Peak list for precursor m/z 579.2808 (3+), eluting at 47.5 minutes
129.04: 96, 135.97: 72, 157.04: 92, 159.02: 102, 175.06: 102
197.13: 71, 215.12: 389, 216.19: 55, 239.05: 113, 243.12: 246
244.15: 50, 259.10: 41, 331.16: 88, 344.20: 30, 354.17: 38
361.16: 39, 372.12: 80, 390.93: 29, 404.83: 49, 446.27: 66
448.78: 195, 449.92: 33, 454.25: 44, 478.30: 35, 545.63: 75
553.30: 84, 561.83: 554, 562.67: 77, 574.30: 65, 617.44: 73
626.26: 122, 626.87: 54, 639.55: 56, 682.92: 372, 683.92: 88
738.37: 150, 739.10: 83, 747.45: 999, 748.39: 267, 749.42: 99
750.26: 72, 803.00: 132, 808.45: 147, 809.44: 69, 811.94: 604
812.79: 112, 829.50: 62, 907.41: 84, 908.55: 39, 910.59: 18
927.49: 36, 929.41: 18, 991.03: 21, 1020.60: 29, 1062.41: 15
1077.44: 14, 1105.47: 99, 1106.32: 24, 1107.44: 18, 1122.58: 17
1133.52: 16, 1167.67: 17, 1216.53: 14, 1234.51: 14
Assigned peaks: 135.97 (immonium Y), 157.04 (y1-H2O), 159.02 (immonium W), 175.06 (y1), 215.12 (a2), 243.12 (b2), 354.17 (b3-H2O), 361.16 (y2), 372.12 (b3), 448.78 (y6++), 561.83 (y8++), 617.44 (y9-H2O++), 626.26 (y9++), 682.92 (y10++), 738.37 (y11-H2O++), 747.45 (y11++), 803.00 (y12-H2O++), 811.94 (y12++), 927.49 (b8), 1105.47 (y8-NH3), 1106.32 (y8-NH3 13C), 1122.58 (y8)
Peptide: LEELEPESREYWR
Assignment confidence: almost certain
Calculated monoisotopic mass: 1734.8213 Da; Mass error: -0.4 ppm; Matched intensity: 64%; Cleavages seen: 9 of 12; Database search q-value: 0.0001; Species: Mus musculus; Order not shown by the fragments: P6-E7, R9-Y11

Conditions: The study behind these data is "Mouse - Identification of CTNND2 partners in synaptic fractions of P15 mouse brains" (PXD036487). The sample under study is from Mus musculus. Brain subcellular fractionation gave CHAPS-solubilised synaptic membranes; co-IP used anti-CTNND2 or IgG cross-linked to protein G magnetic beads; on-bead trypsin/LysC digestion; C18 StageTip desalting; LC-MS/MS on an Orbitrap Fusion. The sample: strain: Swiss; material: brain synaptic membrane fraction; time: postnatal day 15. Digestion was done with trypsin. Fragmentation was carried out by HCD, with Orbitrap Fusion as the instrument. Fragments were measured at unit resolution, so match them within 0.5 m/z.